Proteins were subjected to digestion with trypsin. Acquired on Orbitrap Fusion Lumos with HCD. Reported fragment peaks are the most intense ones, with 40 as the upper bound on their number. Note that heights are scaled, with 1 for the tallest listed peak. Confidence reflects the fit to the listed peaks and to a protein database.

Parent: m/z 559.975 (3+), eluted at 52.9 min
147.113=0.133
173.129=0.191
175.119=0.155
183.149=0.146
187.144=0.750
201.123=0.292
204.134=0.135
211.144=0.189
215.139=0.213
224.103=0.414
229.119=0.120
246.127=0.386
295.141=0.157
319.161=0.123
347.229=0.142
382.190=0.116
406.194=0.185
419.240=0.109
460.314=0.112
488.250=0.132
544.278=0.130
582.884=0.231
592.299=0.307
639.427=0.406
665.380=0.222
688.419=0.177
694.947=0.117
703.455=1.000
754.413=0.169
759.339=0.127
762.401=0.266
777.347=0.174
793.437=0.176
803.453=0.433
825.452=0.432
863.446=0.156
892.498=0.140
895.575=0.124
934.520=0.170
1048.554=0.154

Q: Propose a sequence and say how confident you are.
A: TIPLYNLTGLSVSN(deam)GK
Est. probability: 0.99
Runners-up: nothing close

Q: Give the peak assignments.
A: {"y1": 147.113, "a2": 187.144, "y2": 204.134, "b2": 215.139, "y3": 319.161, "y4": 406.194, "internal PLYN": 488.250, "y6": 592.299, "y8": 762.401, "y9": 863.446}